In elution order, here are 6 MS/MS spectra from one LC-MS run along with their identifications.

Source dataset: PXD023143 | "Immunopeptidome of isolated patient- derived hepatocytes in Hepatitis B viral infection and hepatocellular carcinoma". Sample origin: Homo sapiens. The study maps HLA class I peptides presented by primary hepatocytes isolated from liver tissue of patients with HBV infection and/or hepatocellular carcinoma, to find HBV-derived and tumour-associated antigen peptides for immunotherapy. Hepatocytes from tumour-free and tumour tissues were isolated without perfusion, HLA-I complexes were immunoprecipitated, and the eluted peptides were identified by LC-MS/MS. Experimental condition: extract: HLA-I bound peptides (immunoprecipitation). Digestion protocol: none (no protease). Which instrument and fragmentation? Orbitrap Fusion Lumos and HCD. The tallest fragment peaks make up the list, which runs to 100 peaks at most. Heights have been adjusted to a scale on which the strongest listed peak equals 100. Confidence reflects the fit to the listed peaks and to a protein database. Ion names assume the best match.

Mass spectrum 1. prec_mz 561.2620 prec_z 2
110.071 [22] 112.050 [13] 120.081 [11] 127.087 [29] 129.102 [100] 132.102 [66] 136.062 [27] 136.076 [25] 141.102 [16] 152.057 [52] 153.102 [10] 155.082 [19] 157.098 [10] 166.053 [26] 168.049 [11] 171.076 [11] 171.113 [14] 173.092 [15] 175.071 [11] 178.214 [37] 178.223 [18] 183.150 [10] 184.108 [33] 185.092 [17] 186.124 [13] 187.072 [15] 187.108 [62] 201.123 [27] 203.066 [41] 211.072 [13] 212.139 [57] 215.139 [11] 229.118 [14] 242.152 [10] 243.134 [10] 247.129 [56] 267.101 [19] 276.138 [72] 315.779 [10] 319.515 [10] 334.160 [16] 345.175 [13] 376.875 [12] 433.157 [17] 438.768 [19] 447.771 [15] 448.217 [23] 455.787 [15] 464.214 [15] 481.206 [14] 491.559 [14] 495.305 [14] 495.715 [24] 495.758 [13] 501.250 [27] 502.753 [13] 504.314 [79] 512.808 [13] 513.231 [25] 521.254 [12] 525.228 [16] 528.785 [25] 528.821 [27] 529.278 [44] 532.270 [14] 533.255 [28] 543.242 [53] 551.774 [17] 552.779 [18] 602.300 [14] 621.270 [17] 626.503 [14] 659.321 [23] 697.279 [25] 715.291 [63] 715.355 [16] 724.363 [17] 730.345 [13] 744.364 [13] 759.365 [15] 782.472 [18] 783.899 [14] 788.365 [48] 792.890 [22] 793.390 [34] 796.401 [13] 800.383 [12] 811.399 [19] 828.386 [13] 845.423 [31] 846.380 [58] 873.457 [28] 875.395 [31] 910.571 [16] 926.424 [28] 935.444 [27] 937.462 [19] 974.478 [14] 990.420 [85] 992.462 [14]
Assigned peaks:
* 132.102 = y1 +L
* 247.129 = y2 +D
* 334.160 = y3 +S
* 621.270 = y6 +TGE
* 846.380 = y9 +PGA
* 974.478 = y10 +K
* 276.138 = b2 +M(ox)K
* 501.250 = b5 +PGA
* 602.300 = b6 +T
* 659.321 = b7 +G
* 788.365 = b8 +E
* 875.395 = b9 +S
* 990.420 = b10 +D
* 495.715 = b10++
* 229.118 = y2-H2O
* 828.386 = y9-H2O
* 212.139 = b2-CH4SO
* 724.363 = b8-CH4SO
* 811.399 = b9-CH4SO
* 926.424 = b10-CH4SO
* 513.231 = int. PGATGE
Leading candidate: M(ox)KPGATGESDL
Reliability: almost certain
Runners-up: n/a
Precursor mass error: +2.1 ppm
Cleavages seen: 8 of 10
Order taken from the database: P3-A5

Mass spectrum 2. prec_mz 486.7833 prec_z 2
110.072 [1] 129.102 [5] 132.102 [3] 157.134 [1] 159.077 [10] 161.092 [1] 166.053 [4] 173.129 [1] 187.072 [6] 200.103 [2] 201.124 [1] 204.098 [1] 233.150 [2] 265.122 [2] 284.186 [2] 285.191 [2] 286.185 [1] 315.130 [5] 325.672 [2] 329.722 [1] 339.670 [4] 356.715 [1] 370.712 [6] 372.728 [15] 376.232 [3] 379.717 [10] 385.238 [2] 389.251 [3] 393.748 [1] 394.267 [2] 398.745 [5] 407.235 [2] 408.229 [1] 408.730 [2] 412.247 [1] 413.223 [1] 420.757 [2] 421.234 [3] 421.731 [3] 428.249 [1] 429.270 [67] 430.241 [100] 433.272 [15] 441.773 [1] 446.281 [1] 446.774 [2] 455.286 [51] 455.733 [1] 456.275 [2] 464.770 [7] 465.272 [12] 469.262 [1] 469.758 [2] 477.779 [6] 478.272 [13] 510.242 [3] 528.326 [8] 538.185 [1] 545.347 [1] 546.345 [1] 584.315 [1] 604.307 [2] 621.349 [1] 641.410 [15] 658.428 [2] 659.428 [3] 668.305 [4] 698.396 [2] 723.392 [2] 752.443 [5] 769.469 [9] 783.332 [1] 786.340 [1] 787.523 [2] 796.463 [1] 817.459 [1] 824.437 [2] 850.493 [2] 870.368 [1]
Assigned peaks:
* 132.102 = y1 +L
* 233.150 = y2 +T
* 389.251 = y3 +R
* 545.347 = y4 +R
* 329.722 = y5++ +L
* 393.748 = y6++ +Q
* 429.270 = y7++ +A
* 187.072 = b2 +DA
* 315.130 = b3 +Q
* 584.315 = b5 +LR
* 370.712 = b6++ +R
* 421.234 = b7++ +T
* 528.326 = y4-NH3
* 641.410 = y5-NH3
* 769.469 = y6-NH3
* 385.238 = y6-NH3++
* 420.757 = y7-NH3++
* 723.392 = b6-NH3
* 824.437 = b7-NH3
* 159.077 = a2
* 477.779 = precursor-H2O++
* 478.272 = precursor-NH3++
Leading candidate: DAQLRRTL
Reliability: almost certain
Runners-up: n/a
Precursor mass error: +0.8 ppm
Cleavages seen: 7 of 7
Order taken from the database: none

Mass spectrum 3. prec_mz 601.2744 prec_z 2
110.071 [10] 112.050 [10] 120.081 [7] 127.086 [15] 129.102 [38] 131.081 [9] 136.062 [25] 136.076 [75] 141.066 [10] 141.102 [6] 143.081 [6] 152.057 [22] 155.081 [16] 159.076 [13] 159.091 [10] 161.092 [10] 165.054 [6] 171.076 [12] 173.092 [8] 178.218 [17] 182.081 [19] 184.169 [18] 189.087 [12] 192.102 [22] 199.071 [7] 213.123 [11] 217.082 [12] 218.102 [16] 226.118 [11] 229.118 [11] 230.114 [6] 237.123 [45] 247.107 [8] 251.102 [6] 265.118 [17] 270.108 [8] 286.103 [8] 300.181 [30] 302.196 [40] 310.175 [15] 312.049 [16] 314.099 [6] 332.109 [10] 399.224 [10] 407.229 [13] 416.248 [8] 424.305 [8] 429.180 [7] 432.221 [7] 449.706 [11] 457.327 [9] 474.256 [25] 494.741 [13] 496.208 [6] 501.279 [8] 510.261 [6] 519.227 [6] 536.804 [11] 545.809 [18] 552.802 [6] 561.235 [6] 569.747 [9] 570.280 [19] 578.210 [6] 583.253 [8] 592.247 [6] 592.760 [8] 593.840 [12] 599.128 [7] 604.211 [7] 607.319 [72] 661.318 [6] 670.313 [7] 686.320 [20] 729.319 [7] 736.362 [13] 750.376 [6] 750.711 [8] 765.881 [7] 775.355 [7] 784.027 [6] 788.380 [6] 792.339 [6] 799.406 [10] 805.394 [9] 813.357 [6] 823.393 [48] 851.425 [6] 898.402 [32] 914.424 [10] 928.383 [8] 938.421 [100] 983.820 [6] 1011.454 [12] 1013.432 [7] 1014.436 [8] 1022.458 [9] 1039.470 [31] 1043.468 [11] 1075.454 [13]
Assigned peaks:
* 182.081 = y1 +Y
* 310.175 = y2 +K
* 686.320 = y5 +M(ox)TQ
* 799.406 = y6 +L
* 914.424 = y7 +D
* 1043.468 = y8 +E
* 159.076 = b2 +AS
* 141.066 = b2-H2O
* 270.108 = b3-H2O
* 131.081 = a2
* 592.760 = precursor-NH3++
* 136.076 = Imm-Y
Leading candidate: ASEDLM(ox)TQKY
Reliability: highly likely
Runners-up: n/a
Precursor mass error: +0.8 ppm
Cleavages seen: 6 of 9
Order taken from the database: A1-S2, M6-Q8
Probably co-isolated: YTDSEPRATY, charge 2, m/z 601.77; its peaks: b2 265.118, y5 607.319, y6 736.362, y7 823.393, y8 938.421, y9 1039.470

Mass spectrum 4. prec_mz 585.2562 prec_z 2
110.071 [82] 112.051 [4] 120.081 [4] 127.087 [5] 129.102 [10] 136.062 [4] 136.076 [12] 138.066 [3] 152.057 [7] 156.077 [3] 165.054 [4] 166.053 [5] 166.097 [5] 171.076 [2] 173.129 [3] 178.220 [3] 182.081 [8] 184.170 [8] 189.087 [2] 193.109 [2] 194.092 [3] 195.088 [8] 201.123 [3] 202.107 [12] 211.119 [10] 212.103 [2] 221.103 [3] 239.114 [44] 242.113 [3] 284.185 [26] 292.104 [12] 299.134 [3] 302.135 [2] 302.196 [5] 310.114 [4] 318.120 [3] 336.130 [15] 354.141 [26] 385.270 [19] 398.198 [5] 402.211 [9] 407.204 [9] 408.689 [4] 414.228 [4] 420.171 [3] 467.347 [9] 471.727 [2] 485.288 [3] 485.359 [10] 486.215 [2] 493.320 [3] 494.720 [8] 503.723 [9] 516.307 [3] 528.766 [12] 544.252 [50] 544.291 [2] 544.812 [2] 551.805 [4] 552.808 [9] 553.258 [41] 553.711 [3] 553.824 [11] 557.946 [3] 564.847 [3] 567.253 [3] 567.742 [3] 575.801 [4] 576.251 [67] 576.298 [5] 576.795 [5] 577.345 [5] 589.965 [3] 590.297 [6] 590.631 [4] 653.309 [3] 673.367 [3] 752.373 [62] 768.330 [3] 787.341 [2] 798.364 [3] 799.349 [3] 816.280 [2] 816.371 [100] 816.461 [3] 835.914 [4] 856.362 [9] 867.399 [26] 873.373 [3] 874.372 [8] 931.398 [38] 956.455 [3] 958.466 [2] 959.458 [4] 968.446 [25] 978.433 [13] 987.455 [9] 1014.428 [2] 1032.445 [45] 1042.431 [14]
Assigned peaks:
* 182.081 = y1 +Y
* 816.371 = y6
* 408.689 = y6++
* 931.398 = y7 +D
* 1032.445 = y8 +T
* 239.114 = b2 +HT
* 354.141 = b3 +D
* 494.720 = b8++
* 752.373 = y6-CH4SO
* 798.364 = y6-H2O
* 799.349 = y6-NH3
* 867.399 = y7-CH4SO
* 968.446 = y8-CH4SO
* 1014.428 = y8-H2O
* 221.103 = b2-H2O
* 336.130 = b3-H2O
* 211.119 = a2
* 553.258 = precursor-CH4SO++
* 576.251 = precursor-H2O++
* 110.071 = Imm-H
* 120.081 = Imm-F
* 136.076 = Imm-Y
Leading candidate: HTDPSRFM(ox)Y
Reliability: almost certain
Runners-up: n/a
Precursor mass error: +0.6 ppm
Cleavages seen: 4 of 8
Order taken from the database: P4-M8

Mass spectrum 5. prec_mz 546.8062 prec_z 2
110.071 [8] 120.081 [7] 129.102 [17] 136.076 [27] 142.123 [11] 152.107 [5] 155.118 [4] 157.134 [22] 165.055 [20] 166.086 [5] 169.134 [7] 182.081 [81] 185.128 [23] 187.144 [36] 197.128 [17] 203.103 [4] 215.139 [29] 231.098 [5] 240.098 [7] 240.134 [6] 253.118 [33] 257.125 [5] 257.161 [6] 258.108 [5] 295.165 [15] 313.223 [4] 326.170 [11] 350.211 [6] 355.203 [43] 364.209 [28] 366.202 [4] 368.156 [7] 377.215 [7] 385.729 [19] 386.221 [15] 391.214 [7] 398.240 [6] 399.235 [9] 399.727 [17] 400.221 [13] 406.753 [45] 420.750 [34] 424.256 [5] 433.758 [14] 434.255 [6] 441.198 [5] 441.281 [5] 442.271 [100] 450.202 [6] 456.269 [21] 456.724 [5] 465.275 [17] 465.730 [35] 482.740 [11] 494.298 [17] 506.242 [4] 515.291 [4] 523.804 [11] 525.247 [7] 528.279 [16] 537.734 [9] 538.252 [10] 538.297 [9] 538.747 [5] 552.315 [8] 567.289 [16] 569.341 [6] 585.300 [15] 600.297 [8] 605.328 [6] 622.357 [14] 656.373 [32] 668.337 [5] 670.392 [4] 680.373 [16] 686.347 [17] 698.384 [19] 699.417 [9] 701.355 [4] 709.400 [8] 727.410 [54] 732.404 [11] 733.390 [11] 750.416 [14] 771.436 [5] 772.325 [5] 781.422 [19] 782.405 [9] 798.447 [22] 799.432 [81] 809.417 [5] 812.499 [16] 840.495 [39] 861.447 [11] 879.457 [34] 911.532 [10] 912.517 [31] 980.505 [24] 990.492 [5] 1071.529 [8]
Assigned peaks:
* 182.081 = y1 +Y
* 253.118 = y2 +A
* 366.202 = y3 +L
* 399.235 = b3 +RLE
* 528.279 = b4 +E
* 656.373 = b5 +K
* 727.410 = b6 +A
* 364.209 = b6++
* 840.495 = b7 +L
* 420.750 = b7++
* 911.532 = b8 +A
* 456.269 = b8++
* 709.400 = b6-H2O
* 355.203 = b6-H2O++
* 699.417 = a6
* 812.499 = a7
* 538.297 = precursor-NH3++
* 313.223 = int. KAL
* 136.076 = Imm-Y
Leading candidate: RLEEKALAY
Reliability: almost certain
Runners-up: n/a
Precursor mass error: +0.3 ppm
Cleavages seen: 6 of 8
Order taken from the database: R1-E3

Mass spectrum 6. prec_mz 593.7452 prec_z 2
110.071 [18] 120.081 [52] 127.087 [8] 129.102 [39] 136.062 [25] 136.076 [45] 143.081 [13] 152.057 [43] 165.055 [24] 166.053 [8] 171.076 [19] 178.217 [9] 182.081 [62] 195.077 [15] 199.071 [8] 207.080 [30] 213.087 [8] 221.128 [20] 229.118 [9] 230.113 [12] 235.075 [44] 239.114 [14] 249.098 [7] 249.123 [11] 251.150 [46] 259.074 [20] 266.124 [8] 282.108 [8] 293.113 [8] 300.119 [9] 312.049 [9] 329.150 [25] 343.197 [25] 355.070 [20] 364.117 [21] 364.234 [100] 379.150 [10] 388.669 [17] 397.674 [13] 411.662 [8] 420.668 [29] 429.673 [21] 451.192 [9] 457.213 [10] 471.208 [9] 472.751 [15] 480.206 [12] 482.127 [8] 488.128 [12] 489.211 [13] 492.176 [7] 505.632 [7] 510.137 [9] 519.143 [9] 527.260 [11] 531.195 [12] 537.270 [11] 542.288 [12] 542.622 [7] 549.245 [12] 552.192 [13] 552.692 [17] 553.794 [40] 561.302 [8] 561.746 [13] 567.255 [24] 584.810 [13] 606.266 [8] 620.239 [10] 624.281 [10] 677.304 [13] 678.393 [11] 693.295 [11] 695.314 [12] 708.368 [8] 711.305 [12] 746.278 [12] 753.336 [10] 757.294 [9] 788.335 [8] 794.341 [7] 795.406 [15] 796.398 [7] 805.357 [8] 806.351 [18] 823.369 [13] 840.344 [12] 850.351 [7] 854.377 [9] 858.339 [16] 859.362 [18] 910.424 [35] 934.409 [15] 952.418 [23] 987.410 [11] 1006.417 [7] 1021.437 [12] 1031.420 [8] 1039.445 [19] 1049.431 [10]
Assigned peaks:
* 182.081 = y1 +Y
* 329.150 = y2 +F
* 567.255 = y4 +HT
* 695.314 = y5 +Q
* 823.369 = y6 +Q
* 952.418 = y7 +E
* 1039.445 = y8 +S
* 235.075 = b2 +M(ox)S
* 364.117 = b3 +E
* 492.176 = b4 +Q
* 620.239 = b5 +Q
* 757.294 = b6 +H
* 379.150 = b6++
* 858.339 = b7 +T
* 429.673 = b7++
* 549.245 = y4-H2O
* 677.304 = y5-H2O
* 805.357 = y6-H2O
* 806.351 = y6-NH3
* 934.409 = y7-H2O
* 1021.437 = y8-H2O
* 171.076 = b2-CH4SO
* 300.119 = b3-CH4SO
* 693.295 = b6-CH4SO
* 794.341 = b7-CH4SO
* 420.668 = b7-H2O++
* 207.080 = a2
* 561.746 = precursor-CH4SO++
* 110.071 = Imm-H
* 120.081 = Imm-F
* 136.076 = Imm-Y
Leading candidate: M(ox)SEQQHTFY
Reliability: almost certain
Runners-up: n/a
Precursor mass error: -0.2 ppm
Cleavages seen: 8 of 8
Order taken from the database: none